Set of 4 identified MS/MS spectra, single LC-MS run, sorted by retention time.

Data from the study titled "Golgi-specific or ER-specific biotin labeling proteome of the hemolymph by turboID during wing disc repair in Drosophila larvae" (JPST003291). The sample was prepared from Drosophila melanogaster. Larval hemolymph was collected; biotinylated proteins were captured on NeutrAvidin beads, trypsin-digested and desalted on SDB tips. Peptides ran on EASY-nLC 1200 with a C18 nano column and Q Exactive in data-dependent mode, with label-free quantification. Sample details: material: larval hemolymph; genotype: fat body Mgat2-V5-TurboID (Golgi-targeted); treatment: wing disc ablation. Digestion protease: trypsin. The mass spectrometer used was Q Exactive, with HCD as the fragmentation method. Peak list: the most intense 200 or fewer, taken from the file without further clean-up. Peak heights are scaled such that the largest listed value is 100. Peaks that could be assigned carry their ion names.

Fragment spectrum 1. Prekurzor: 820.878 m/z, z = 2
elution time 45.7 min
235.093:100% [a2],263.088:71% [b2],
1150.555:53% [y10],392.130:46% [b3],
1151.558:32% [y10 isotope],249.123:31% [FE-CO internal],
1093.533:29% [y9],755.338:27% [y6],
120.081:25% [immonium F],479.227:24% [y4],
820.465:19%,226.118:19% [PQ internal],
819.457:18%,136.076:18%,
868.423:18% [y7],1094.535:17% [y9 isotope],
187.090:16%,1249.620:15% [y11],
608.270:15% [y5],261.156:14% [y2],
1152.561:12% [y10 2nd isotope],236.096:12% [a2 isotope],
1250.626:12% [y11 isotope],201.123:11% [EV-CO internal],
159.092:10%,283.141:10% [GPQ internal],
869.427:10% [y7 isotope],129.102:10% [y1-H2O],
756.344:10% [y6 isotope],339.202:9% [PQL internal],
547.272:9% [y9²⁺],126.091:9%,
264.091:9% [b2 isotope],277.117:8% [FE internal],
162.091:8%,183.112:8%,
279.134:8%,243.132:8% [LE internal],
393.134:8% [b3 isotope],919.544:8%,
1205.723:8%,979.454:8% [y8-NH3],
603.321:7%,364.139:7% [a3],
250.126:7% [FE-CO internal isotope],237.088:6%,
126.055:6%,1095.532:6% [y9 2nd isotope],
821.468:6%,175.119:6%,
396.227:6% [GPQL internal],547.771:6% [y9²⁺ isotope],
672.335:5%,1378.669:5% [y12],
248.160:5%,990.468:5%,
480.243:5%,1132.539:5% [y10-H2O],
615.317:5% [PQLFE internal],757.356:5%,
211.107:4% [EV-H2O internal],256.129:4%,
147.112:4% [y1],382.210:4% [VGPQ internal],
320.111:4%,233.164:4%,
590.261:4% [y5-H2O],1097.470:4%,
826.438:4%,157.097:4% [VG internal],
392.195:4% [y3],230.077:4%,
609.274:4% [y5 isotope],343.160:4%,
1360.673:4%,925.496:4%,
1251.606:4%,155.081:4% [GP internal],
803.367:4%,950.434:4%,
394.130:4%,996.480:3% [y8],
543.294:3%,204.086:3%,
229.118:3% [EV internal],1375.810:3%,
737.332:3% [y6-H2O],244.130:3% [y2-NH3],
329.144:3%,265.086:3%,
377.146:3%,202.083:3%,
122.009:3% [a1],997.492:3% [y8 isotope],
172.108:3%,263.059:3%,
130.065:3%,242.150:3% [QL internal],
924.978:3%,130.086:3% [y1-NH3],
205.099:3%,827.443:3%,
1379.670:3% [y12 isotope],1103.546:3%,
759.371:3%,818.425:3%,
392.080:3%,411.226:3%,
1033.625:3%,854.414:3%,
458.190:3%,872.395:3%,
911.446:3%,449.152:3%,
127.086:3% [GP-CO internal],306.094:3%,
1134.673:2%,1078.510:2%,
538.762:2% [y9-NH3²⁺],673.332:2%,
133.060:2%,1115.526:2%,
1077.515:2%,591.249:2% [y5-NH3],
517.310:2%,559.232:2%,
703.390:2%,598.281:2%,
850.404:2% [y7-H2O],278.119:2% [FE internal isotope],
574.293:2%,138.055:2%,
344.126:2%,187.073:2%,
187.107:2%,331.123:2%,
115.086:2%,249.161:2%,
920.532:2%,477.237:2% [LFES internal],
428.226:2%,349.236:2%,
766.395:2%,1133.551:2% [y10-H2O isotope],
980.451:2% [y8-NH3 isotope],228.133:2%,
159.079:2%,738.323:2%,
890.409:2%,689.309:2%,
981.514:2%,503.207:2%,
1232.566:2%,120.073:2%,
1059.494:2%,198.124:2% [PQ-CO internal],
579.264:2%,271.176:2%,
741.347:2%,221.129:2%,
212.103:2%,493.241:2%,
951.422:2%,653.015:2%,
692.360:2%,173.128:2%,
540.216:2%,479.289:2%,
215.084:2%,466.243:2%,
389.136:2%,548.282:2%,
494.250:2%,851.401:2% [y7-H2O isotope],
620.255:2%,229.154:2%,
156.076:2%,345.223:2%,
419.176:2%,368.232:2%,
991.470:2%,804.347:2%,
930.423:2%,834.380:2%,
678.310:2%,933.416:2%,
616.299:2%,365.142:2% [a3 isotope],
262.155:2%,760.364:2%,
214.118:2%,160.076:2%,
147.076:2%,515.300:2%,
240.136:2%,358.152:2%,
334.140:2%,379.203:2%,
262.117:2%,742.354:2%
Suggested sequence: C[+45.9877]LEVGPQLFESMNK [highly likely]

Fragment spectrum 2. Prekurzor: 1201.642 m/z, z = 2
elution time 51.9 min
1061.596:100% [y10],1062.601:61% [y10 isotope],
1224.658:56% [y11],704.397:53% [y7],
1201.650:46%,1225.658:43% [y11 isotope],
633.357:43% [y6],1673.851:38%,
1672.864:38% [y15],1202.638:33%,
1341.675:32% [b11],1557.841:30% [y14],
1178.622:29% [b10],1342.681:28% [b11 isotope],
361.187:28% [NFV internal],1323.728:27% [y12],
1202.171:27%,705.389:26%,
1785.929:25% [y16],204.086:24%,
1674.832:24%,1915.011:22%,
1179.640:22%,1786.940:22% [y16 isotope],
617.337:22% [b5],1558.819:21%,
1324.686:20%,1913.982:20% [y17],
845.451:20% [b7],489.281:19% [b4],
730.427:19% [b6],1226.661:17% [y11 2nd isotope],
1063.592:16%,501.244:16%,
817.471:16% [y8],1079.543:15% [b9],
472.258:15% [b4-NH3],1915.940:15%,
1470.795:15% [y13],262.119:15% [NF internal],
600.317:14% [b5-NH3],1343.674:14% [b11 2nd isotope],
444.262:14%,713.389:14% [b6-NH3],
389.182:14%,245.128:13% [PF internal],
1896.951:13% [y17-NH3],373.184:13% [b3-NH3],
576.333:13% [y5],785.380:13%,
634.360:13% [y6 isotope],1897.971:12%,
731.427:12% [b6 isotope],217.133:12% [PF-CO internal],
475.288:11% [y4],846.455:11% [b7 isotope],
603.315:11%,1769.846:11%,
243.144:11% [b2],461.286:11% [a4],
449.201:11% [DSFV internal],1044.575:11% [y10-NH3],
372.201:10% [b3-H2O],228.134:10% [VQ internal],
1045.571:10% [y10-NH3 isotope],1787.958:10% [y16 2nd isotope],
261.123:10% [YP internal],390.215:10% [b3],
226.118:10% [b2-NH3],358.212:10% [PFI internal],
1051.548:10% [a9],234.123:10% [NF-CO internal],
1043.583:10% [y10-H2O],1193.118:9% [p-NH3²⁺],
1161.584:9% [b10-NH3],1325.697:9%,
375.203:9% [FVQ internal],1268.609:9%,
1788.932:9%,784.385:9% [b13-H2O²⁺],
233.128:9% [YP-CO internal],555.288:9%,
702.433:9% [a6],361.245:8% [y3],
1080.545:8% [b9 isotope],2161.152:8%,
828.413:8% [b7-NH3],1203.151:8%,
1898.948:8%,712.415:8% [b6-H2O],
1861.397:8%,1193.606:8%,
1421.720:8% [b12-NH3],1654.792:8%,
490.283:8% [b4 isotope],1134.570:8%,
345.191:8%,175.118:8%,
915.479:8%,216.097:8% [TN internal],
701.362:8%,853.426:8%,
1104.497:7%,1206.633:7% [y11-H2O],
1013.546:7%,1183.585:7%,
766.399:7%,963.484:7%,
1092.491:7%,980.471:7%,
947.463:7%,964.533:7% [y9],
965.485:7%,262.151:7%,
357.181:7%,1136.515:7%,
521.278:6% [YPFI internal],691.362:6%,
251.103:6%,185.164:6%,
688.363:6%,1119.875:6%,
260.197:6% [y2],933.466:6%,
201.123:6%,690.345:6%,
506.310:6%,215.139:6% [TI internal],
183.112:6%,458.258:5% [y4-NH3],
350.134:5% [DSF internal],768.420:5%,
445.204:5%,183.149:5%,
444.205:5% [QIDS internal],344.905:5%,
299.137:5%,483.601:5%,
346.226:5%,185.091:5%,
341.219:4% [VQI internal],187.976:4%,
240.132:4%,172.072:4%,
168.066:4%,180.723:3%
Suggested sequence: KNFVQIDSFVYPFIAGTNTIK [almost certain]
Explained intensity: 63%

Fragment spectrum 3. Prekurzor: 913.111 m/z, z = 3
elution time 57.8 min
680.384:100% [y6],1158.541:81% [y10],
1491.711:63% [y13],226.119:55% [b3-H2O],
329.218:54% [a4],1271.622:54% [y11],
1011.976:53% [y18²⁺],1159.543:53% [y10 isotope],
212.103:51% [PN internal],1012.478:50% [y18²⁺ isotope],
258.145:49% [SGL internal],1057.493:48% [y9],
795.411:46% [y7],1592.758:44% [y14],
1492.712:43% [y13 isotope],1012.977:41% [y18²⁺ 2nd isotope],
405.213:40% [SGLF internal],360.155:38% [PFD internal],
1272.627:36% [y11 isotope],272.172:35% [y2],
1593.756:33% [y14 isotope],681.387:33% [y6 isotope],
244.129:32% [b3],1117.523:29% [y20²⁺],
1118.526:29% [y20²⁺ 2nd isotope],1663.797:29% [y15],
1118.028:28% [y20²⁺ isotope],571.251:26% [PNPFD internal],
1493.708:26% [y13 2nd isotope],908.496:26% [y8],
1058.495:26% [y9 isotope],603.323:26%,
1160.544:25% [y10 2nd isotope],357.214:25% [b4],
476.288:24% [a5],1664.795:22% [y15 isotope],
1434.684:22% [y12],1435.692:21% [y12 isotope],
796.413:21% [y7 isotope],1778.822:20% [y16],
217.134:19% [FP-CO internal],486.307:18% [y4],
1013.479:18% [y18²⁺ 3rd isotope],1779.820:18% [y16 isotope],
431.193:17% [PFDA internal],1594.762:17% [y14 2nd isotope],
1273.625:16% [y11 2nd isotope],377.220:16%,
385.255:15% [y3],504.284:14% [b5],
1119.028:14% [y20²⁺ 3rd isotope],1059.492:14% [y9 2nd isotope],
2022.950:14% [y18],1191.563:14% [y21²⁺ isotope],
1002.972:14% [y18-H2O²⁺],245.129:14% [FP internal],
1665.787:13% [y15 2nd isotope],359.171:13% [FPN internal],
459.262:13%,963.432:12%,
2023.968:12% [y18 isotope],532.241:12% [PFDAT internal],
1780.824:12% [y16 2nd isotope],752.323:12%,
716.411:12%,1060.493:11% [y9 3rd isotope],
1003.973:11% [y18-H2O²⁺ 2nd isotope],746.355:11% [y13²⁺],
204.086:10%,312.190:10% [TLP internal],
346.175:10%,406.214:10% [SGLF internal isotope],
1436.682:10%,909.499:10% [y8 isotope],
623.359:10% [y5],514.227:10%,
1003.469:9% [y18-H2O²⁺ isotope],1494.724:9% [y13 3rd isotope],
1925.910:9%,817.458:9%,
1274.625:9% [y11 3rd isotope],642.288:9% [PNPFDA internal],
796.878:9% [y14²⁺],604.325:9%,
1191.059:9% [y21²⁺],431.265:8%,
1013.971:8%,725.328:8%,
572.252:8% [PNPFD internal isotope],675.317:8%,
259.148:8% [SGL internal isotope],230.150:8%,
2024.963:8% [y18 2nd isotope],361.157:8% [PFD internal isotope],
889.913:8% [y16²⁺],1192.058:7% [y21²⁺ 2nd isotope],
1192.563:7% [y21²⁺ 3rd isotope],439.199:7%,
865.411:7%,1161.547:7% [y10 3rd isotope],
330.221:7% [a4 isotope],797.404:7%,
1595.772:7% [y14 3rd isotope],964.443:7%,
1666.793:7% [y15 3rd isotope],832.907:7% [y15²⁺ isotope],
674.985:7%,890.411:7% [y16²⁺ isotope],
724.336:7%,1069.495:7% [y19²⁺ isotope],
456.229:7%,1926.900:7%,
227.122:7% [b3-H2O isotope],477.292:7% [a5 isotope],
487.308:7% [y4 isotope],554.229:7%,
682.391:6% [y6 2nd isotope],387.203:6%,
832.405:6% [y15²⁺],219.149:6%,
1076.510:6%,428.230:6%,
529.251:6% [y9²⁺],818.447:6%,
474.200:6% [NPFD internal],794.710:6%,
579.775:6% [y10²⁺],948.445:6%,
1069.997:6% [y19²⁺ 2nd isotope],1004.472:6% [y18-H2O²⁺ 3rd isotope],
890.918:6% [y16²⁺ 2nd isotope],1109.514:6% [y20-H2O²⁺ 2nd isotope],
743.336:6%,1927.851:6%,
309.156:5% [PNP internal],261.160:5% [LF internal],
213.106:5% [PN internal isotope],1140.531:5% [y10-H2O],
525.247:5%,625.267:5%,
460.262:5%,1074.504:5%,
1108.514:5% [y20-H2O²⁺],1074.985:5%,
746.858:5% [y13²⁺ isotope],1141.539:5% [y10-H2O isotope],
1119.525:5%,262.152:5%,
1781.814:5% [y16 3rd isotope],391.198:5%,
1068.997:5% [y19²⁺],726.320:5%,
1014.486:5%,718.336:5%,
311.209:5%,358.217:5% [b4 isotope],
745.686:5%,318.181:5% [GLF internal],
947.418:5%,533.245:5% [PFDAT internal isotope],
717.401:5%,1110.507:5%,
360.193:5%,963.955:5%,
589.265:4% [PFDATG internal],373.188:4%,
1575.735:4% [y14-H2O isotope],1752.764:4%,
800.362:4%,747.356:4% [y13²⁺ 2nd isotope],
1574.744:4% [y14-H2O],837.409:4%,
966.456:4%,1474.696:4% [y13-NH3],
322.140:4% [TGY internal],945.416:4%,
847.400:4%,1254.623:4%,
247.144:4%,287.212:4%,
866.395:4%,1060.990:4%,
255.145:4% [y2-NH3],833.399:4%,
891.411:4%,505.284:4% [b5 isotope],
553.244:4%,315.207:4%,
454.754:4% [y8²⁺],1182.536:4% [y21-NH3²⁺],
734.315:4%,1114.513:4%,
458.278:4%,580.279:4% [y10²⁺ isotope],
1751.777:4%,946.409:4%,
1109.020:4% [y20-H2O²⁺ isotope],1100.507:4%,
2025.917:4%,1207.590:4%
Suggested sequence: VSGLFPNPFDATGYLTC[+45.9877]IDGHTLPR [highly likely]

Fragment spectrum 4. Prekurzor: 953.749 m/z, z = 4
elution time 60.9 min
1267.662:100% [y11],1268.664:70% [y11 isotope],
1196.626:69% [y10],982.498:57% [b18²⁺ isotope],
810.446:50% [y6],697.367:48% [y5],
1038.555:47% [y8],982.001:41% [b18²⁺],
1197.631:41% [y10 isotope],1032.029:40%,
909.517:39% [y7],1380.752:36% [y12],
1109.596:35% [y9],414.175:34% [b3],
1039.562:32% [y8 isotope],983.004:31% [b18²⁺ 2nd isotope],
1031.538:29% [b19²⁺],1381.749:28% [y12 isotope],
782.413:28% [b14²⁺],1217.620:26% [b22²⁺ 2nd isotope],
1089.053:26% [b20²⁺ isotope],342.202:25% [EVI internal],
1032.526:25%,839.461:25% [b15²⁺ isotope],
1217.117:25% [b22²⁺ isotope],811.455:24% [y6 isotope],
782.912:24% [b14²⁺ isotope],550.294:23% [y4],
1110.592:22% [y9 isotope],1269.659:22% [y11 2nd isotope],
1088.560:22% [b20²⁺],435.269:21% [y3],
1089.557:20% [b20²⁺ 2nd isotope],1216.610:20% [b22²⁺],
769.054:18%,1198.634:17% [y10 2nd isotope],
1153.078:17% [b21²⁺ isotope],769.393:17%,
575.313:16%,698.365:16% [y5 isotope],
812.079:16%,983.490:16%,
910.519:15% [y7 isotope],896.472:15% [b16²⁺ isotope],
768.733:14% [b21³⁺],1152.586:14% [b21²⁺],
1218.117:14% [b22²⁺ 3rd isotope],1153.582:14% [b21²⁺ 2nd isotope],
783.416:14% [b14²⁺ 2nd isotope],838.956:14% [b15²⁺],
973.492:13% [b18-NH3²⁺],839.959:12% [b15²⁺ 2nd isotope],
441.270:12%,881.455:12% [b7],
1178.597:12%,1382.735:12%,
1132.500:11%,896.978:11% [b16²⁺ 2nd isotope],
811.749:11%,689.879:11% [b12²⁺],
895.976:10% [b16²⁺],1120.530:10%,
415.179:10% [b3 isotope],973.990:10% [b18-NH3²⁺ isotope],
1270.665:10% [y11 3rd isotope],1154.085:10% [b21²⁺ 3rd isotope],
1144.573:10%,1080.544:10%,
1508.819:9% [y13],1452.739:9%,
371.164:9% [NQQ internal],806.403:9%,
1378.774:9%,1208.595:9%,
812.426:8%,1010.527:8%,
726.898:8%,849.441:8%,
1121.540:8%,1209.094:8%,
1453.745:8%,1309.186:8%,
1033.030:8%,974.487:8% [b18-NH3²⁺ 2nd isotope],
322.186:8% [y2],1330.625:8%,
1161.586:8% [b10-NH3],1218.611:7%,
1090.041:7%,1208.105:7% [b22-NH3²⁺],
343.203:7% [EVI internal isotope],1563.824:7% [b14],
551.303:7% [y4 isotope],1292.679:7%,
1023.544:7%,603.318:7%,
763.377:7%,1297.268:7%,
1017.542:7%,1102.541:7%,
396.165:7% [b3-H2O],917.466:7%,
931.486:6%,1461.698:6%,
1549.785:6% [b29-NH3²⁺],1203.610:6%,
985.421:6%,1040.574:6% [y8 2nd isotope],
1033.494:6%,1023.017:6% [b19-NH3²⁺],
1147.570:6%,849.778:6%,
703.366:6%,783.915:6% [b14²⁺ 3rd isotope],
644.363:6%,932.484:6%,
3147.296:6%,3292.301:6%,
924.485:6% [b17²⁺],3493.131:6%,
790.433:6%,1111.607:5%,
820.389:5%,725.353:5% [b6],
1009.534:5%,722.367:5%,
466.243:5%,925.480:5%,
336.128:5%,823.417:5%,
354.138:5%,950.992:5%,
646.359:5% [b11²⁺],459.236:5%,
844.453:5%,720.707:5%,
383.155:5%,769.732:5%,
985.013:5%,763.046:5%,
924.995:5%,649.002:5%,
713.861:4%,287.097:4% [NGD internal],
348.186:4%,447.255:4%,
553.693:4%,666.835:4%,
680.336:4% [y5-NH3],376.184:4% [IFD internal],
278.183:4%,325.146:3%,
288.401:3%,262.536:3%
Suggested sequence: FEHPTIRPLSISGQLNGDVNQQIASAEVIFDIFR [almost certain]
Explained intensity: 71%